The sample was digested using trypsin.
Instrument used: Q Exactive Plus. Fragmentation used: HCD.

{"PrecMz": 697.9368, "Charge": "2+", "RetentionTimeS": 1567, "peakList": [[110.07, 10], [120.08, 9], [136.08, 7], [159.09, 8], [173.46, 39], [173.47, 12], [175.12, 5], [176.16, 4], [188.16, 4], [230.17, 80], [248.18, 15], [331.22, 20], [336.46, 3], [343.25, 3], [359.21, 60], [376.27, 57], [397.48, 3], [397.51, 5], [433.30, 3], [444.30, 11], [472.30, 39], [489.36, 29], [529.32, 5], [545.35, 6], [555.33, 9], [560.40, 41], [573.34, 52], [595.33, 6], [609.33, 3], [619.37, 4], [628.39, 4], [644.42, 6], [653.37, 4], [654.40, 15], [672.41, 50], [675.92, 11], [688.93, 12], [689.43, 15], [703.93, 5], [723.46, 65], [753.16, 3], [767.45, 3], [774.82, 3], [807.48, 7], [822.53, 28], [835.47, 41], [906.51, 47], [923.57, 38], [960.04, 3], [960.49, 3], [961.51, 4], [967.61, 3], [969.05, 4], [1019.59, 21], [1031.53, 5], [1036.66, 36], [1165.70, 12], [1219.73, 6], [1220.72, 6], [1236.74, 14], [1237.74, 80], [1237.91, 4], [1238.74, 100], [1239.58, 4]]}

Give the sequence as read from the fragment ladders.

At charge 2+, a precursor m/z of 697.9368 gives a neutral mass of 1393.859 Da.

Beginning at water plus a proton (19.018), read the y ions from the C-terminus:
y1 376.27: +357.25 = K(+229.16)
y2 489.36: +113.09 = L/I
y3 560.40: +71.04 = A
y4 723.46: +163.06 = Y
y5 822.53: +99.07 = V
y6 923.57: +101.04 = T
y7 1036.66: +113.09 = L/I
From the final y ion to the full peptide (MH+): 358.21 = E with the terminal +229.16

b series read N-terminus first; origin at a proton (1.007):
b1 359.21: +358.20 = E with the terminal +229.16
b2 472.30: +113.09 = L/I
b3 573.34: +101.04 = T
b4 672.41: +99.07 = V
b5 835.47: +163.06 = Y
b6 906.51: +71.04 = A
b7 1019.59: +113.08 = L/I
From the final b ion to the whole peptide (MH+ minus water): 357.27 = K(+229.16)

Spectrum assigned to (+229.16)-ELTVYALK(+229.16) (calc. 1393.859 Da). Telling L from I takes more than these masses.

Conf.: almost certain, 99%
Peak assignments: 136.08 -> imm Y | 230.17 -> cleaved tag | 331.22 -> a1 | 359.21 -> b1 | 376.27 -> y1 | 444.30 -> a2 | 472.30 -> b2 | 489.36 -> y2 | 545.35 -> a3 | 555.33 -> b3-H2O | 560.40 -> y3 | 573.34 -> b3 | 644.42 -> a4 | 654.40 -> b4-H2O | 672.41 -> b4 | 688.93 -> precursor-H2O²⁺ | 689.43 -> precursor-H2O²⁺ iso1 | 723.46 -> y4 | 807.48 -> a5 | 822.53 -> y5 | 835.47 -> b5 | 906.51 -> b6 | 923.57 -> y6 | 1019.59 -> b7 | 1036.66 -> y7